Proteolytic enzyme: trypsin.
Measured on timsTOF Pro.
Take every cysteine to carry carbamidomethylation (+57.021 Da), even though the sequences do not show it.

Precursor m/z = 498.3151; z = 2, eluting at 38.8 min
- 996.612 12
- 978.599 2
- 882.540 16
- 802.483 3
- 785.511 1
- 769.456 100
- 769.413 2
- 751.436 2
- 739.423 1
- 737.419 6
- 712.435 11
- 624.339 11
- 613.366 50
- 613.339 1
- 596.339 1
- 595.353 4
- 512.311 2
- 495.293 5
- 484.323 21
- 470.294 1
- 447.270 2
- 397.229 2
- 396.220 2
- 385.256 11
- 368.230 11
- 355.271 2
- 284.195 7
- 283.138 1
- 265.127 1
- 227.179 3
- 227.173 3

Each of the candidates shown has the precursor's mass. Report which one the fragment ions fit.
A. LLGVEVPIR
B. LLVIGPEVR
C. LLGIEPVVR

Choose A, LLGVEVPIR. Counting the matched b and y ions gives 9 for A, 3 for B and 5 for C.

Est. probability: 0.99
Peak labels: 385.256: y3, 484.323: y4, 613.366: y5, 712.435: y6, 769.456: y7, 882.540: y8, 227.173: b2, 284.195: b3, 512.311: b5, 368.230: y3-NH3, 595.353: y5-H2O, 596.339: y5-NH3